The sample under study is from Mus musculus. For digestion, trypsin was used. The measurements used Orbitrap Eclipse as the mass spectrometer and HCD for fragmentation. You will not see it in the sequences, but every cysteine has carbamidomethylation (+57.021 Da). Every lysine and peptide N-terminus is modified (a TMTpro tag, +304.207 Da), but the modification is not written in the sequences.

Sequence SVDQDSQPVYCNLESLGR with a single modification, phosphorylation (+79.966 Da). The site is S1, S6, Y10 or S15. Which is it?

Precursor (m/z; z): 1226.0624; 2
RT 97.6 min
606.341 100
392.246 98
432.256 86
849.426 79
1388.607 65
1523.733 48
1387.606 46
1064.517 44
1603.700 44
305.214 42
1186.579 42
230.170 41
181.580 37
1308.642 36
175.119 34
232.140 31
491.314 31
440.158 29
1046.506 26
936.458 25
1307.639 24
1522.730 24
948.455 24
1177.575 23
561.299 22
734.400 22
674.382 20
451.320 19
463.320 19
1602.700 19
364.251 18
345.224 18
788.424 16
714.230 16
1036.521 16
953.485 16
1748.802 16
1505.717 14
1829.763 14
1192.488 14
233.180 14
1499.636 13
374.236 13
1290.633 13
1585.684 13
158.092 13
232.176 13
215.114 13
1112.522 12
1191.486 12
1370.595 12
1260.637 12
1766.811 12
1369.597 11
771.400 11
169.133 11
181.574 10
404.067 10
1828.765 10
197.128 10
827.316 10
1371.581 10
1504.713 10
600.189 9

Localization to Y10 is in line with b6 at 936.458, b7 at 1064.517 and y11 at 1387.606; localization to S6 is not. There is a fit between y4 at 432.256, y5 at 561.299 and y8 at 948.455 and Y10, and none between y4 at 432.256, y5 at 561.299 and y8 at 948.455 and S15. Fits Y10, not S1: b1 at 392.246, b3 at 606.341 and b5 at 849.426. The residue carrying it is Y10: SVDQDSQPVY[Phospho]CNLESLGR.

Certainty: very high
Labelled peaks:
158.09,y1-17
169.13,int. PV-28
175.12,y1
197.13,int. PV
215.11,y2-17
232.14,y2
305.21,whole tag
345.22,y3
364.25,a1
392.25,b1
404.07,int. Y[Phospho]C
432.26,y4
440.16,int. PVY[Phospho]
463.32,a2
491.31,b2
561.30,y5
600.19,int. PVY[Phospho]C
606.34,b3
674.38,y6
714.23,int. PVY[Phospho]CN
734.40,b4
771.40,y7-17
788.42,y7
827.32,int. PVY[Phospho]CNL
849.43,b5
936.46,b6
948.46,y8
1036.52,a7
1046.51,b7-18
1064.52,b7
1191.49,y9
1192.49,y9 M+1
1260.64,b9
1369.60,y11-18
1370.60,y11-18 M+1
1387.61,y11
1388.61,y11 M+1
1602.70,y13
1828.77,y15-17
1829.76,y15-17 M+1